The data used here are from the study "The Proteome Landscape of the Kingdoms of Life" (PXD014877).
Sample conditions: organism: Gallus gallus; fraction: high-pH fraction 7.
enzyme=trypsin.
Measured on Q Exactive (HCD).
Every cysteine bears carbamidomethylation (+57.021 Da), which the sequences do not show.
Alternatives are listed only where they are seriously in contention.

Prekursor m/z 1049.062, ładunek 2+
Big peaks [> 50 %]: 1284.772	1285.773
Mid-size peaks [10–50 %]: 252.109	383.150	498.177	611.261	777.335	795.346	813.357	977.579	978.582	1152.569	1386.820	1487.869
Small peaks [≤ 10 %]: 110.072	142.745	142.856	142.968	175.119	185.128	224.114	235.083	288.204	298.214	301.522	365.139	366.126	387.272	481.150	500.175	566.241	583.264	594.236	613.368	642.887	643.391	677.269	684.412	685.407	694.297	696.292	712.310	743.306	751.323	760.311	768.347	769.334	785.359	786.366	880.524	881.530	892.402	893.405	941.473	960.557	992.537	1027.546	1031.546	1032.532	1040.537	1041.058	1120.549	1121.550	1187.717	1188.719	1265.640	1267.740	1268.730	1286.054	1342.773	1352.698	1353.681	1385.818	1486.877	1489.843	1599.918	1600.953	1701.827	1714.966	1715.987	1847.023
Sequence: NHMDITTPPLPPVAPEVLR
Estimated probability: 99%
Modifications: none
Elemental formula: C94H153N25O27S
Bonds covered: 13 of 18
Neutral mass: 2096.109 Da
Interpreted peaks:
1284.772: y12
252.109: b2
978.582: y9 isotope
611.261: b5
498.177: b4
977.579: y9
795.346: b7-H2O
383.150: b3
813.357: b7
1188.719: y11 isotope
694.297: b6-H2O
712.310: b6
1486.877: y14
1385.818: y13
235.083: b2-NH3
1187.717: y11
583.264: a5
613.368: y5
1121.550: b10 isotope
481.150: b4-NH3
175.119: y1
642.887: y12(2+)
1120.549: b10
594.236: b5-NH3
110.072: Imm-H
365.139: b3-H2O
880.524: y8
893.405: b8-H2O isotope
366.126: b3-NH3
1714.966: y16
892.402: b8-H2O
1267.740: y12-NH3
288.204: y2
387.272: y3
785.359: a7
224.114: a2
960.557: y9-NH3